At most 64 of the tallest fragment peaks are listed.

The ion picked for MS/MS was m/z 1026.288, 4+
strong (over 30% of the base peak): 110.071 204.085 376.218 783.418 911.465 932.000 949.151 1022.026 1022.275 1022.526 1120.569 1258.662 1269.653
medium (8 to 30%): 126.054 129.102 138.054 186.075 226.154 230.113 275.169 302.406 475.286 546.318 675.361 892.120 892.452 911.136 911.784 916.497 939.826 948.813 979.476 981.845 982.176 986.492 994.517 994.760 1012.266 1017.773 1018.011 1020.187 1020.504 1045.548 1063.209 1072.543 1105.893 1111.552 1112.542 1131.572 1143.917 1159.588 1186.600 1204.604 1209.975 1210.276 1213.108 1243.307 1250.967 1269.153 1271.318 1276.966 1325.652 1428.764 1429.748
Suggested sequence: KPQYEQLTAAGQGILSRPGEDPSLHGIVNEQLEAVTQK
Conf.: highly likely
Theoretical neutral mass: 4101.1131 Da
Bond coverage: 15 of 37
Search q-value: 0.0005
Source protein: Dystonin (Dst, Q91ZU6)
Observed mass: 4101.123 Da
Identified fragments: 110.071 is imm. H, 129.102 is y1-H2O, 226.154 is b2, 230.113 is int TQ, 275.169 is y2, 376.218 is y3, 475.286 is y4, 546.318 is y5, 675.361 is y6, 783.418 is y14^2, 892.120 is b25^3, 892.452 is b25^3 iso1, 911.136 is b26^3, 911.465 is b26^3 iso1, 916.497 is y8, 932.000 is y17^2, 948.813 is b27^3, 949.151 is b27^3 iso1, 981.845 is b28^3, 982.176 is b28^3 iso1, 1022.026 is p-NH3^4, 1022.275 is p-NH3^4 iso1, 1022.526 is p-NH3^4 iso2, 1045.548 is y9, 1072.543 is y31^3, 1111.552 is b21-H2O^2, 1120.569 is b21^2, 1159.588 is y10, 1258.662 is y11, 1269.153 is b24^2, 1269.653 is b24^2 iso1, 1428.764 is y13, 1429.748 is y13 iso1

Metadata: The study's record names Mus musculus and Rattus norvegicus. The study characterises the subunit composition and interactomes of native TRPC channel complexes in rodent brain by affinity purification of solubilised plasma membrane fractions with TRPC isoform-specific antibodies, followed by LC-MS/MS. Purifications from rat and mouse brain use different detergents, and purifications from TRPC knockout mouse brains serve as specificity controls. Protein digestion was performed with trypsin.